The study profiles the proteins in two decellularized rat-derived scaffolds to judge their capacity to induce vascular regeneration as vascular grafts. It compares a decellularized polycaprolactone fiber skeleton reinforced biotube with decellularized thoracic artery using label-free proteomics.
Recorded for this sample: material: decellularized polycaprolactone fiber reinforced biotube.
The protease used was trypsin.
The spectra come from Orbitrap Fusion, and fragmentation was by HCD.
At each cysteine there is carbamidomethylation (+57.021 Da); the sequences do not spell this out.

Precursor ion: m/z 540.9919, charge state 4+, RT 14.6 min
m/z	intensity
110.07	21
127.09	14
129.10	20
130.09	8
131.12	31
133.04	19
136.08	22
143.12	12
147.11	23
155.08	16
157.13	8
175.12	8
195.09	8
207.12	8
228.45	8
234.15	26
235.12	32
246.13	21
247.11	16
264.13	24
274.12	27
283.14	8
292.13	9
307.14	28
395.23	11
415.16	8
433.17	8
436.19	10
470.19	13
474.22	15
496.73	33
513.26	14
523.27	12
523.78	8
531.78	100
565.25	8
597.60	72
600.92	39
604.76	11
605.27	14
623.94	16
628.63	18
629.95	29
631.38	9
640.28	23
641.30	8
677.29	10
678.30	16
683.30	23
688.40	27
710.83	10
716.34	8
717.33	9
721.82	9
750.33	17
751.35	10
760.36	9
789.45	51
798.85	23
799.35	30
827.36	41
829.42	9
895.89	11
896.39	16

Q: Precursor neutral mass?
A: Take the m/z, subtract 1.00728, multiply what remains by 4, and you get 2159.938 Da.

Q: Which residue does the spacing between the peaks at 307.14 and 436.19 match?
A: Observed difference: 129.05. Matching residue: glutamate (E). Residue mass: 129.04.

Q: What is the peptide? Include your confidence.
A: ICPHGPGYATDGRDIDECK
P(correct): 99%

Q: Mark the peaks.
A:
mz,ion
110.07,immonium H
129.10,y1-H2O
130.09,y1-NH3
133.04,immonium C(cam)
136.08,immonium Y
147.11,y1
246.13,a2
274.12,b2
307.14,y2
436.19,y3
496.73,y8++
565.25,b5
597.60,y16+++
604.76,y10++
605.27,y10++ isotope
629.95,y17+++
640.28,y11++
721.82,y12++
750.33,y13++
798.85,y14++
799.35,y14++ isotope
827.36,y15++
895.89,y16++
896.39,y16++ isotope

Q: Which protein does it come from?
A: Fibrillin-2 (Fbn2, F1M5Q4), residues 2429 to 2447.

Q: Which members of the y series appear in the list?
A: y1, y2, y3, y8, y10, y11, y12, y13, y14, y15, y16 and y17.